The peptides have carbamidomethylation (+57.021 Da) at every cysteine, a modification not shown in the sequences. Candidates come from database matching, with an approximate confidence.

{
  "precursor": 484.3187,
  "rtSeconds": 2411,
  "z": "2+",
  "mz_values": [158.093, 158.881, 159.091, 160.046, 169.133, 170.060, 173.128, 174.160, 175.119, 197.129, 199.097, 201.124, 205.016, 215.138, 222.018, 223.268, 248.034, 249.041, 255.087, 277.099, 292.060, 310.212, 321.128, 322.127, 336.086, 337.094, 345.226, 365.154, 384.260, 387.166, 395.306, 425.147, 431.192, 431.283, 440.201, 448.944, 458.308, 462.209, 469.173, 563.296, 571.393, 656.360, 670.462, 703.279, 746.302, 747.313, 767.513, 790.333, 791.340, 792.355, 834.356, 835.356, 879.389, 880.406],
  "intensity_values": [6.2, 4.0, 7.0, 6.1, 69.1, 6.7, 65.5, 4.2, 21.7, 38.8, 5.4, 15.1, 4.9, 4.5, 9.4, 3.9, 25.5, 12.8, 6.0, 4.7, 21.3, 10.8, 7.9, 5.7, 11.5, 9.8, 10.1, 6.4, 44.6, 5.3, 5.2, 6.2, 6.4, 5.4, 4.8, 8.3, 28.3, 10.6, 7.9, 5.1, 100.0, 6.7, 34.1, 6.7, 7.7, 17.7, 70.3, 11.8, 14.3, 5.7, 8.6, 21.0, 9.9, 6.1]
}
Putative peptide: SIPVLLLGR (likely); SIPVLLIGR (unlikely)
Interpreted peaks, taking the likeliest candidate:
y_1-NH3: 158.093
int. PV-CO: 169.133
a_2: 173.128
y_1: 175.119
int. PV: 197.129
b_2: 201.124
int. IPV: 310.212
y_3: 345.226
y_7++: 384.260
y_4: 458.308
y_5: 571.393
y_6: 670.462
y_7: 767.513

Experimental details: Biological source: Nicotiana benthamiana. Conditions of this sample: material: leaf; treatment: biotin labelling; time: 30 min; extract: streptavidin enrichment of biotinylated proteins. Digested with trypsin. Fragmentation: HCD; instrument: Q Exactive.